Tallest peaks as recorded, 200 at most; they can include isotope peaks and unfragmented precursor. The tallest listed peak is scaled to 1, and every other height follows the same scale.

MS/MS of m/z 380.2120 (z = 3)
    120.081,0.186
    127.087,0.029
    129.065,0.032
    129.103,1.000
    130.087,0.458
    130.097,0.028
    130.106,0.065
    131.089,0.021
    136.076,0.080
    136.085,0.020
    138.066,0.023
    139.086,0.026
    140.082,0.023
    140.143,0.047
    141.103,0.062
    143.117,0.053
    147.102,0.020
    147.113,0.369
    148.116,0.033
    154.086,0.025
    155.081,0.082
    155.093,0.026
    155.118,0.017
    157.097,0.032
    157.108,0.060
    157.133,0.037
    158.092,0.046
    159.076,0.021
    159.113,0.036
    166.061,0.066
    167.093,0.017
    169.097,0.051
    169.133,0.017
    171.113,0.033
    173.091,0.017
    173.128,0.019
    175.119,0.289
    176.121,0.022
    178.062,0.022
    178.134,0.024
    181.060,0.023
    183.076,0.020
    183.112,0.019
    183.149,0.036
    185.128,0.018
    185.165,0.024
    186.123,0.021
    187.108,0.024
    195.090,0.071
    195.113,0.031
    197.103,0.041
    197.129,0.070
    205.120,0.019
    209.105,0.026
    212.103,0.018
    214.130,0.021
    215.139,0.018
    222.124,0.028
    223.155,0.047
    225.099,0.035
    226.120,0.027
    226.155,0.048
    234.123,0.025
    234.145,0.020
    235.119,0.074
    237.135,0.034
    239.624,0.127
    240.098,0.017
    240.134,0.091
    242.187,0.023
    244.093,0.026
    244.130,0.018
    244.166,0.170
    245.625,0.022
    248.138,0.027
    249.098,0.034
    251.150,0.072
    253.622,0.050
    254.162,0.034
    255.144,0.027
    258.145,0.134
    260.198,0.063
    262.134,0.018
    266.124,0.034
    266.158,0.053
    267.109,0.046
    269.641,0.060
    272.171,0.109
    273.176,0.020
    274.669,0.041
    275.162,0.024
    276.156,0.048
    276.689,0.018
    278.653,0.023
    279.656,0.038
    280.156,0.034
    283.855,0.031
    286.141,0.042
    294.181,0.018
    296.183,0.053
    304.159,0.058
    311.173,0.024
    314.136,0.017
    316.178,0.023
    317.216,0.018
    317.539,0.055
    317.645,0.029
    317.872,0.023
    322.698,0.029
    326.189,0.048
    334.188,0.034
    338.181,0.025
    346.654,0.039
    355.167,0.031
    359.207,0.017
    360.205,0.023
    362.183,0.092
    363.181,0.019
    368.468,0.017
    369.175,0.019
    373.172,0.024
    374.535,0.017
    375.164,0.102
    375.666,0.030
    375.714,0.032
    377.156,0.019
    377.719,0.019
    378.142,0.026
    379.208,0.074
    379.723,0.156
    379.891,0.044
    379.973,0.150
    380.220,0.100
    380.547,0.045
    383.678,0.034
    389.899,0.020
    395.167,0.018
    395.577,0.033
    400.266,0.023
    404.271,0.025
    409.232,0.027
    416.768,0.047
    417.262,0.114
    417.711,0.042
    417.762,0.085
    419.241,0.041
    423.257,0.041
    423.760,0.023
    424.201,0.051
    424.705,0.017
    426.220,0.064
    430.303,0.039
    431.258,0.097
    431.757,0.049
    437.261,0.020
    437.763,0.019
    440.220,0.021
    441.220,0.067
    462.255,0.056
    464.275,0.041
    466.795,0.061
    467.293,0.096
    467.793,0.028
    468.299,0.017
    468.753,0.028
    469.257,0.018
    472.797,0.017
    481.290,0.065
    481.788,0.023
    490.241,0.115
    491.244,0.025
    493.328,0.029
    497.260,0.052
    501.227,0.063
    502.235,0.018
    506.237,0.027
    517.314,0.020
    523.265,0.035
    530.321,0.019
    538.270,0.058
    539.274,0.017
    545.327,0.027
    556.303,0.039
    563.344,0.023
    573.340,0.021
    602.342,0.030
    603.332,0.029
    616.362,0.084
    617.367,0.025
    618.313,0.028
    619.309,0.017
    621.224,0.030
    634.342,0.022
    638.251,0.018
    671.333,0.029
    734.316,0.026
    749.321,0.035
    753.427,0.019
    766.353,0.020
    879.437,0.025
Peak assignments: 147.113 y1 +K, 260.198 y2 +L, 430.303 y4 +GL, 545.327 y5 +D, 616.362 y6 +A, 753.427 y7 +H, 523.265 b4, 262.134 b4^2, 355.167 b6^2 +AD, 766.353 b7 +G, 383.678 b7^2, 879.437 b8 +L, 440.220 b8^2, 129.103 y1-18, 130.087 y1-17, 242.187 y2-18, 497.260 y9-17^2, 240.134 b2-17, 120.081 b2-18^2, 369.175 b3-17, 506.237 b4-17, 253.622 b4-17^2, 346.654 b6-17^2, 749.321 b7-17, 375.164 b7-17^2, 374.535 prec-17^3, 244.093 internal-ADG, 286.141 internal-DGL, 377.156 internal-QEH-18, 395.167 internal-QEH, 130.106 y1-18 13C, 131.089 y1-17 13C, 148.116 y1 13C, 375.666 b7-17^2 13C, 617.367 y6 13C
Assignment: KQEHADGLLK, 99%
Modified residues: none | Monoisotopic mass: 1137.6142 Da | Mass error: -0.0 ppm | Intensity explained: 32% | Backbone bonds with an ion: 7 of 9 | Protein's organism: Homo sapiens | Neutral mass: 1137.614 Da

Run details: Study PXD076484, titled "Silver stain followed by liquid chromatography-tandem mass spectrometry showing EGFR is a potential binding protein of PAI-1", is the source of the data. Source species: Homo sapiens. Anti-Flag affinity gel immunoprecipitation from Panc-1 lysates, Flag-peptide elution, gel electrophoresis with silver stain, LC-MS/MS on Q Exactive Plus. Sample conditions: strain: Panc-1; material: pancreatic ductal adenocarcinoma cells; treatment: pull-down with bait Flag-PAI-1; extract: anti-Flag immunoprecipitate. enzyme=trypsin. Mass spectrometer Q Exactive Plus, fragmentation HCD.